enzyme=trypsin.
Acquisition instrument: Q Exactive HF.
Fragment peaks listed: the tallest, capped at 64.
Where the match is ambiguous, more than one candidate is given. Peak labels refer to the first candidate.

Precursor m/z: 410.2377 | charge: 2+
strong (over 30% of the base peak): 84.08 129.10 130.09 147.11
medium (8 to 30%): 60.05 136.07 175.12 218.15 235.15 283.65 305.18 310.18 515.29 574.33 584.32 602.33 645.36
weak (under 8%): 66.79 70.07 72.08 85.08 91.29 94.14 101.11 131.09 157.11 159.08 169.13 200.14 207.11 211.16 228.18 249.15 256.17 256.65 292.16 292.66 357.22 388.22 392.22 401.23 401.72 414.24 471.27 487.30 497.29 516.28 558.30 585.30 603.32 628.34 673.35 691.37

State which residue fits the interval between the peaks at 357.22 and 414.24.
Gap: 57.02 | Match: glycine (G) | Residue mass: 57.02

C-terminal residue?
It is lysine (K).

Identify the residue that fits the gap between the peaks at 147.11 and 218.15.
The residue mass of alanine (A) is 71.04, which matches the gap of 71.04.

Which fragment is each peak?
147.11 -> y1 +K | 218.15 -> y2 +A | 305.18 -> y3 +S | 256.17 -> b2 +RV | 357.22 -> b3 +T | 414.24 -> b4 +G | 515.29 -> b5 +T | 602.33 -> b6 +S | 673.35 -> b7 +A | 129.10 -> y1-H2O | 130.09 -> y1-NH3 | 200.14 -> y2-H2O | 388.22 -> y4-H2O | 645.36 -> y7-H2O | 497.29 -> b5-H2O | 249.15 -> b5-H2O 2+ | 584.32 -> b6-H2O | 585.30 -> b6-NH3 | 292.66 -> b6-H2O 2+ | 228.18 -> a2 | 487.30 -> a5 | 574.33 -> a6 | 401.23 -> p-H2O 2+ | 401.72 -> p-NH3 2+ | 159.08 -> TG internal | 72.08 -> V immonium | 101.11 -> K immonium | 131.09 -> y1-NH3 isotope

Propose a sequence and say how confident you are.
{"RVTGTSAK": 0.99}

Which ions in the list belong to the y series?
y1, y2 and y3.

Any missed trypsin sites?
The peptide has 1, after R1.

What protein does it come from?
Small ribosomal subunit protein bS18 (rpsR, P66472), residues 48 to 55.